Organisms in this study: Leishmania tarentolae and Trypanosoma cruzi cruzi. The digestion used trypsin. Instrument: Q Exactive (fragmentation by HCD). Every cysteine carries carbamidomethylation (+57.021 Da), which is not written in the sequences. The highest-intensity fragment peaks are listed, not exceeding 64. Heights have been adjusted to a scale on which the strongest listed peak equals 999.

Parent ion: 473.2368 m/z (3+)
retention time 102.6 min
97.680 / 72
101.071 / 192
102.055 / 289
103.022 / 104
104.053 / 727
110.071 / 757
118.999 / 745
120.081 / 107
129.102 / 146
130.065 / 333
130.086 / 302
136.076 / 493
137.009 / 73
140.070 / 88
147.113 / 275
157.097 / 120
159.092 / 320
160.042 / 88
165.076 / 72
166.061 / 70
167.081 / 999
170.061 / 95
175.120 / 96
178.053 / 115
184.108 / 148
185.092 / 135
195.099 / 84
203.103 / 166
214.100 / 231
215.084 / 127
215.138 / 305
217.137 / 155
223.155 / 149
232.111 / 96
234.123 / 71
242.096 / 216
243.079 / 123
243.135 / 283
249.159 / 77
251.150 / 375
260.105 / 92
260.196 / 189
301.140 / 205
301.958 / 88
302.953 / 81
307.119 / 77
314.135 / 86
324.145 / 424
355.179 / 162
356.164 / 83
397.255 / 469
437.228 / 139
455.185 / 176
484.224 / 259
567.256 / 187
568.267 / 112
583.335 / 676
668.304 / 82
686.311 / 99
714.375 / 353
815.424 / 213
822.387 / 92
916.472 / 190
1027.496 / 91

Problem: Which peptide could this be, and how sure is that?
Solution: QMLETTMWHLK
Est. probability: 0.99

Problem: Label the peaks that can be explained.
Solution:
- 101.071: a1
- 102.055: imm. E
- 104.053: imm. M
- 110.071: imm. H
- 129.102: y1-H2O
- 130.086: y1-NH3
- 147.113: y1
- 159.092: imm. W
- 185.092: internal-TT-H2O
- 203.103: internal-TT
- 215.138: internal-LE-CO
- 223.155: internal-HL-CO
- 232.111: a2
- 242.096: b2-H2O
- 243.079: b2-NH3
- 243.135: internal-LE
- 251.150: internal-HL
- 260.105: b2
- 260.196: y2
- 324.145: internal-WH
- 355.179: b3-H2O
- 356.164: b3-NH3
- 397.255: y3
- 437.228: internal-WHL
- 455.185: internal-MWH
- 484.224: b4-H2O
- 568.267: internal-MWHL
- 583.335: y4
- 686.311: b6-H2O
- 714.375: y5
- 815.424: y6
- 916.472: y7
- 1027.496: y8-H2O

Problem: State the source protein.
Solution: DUF4460 domain-containing protein (LtaPh_2619800, A0A640KJ79, Leishmania tarentolae), residues 442 to 452.

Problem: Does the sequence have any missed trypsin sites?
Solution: It has none.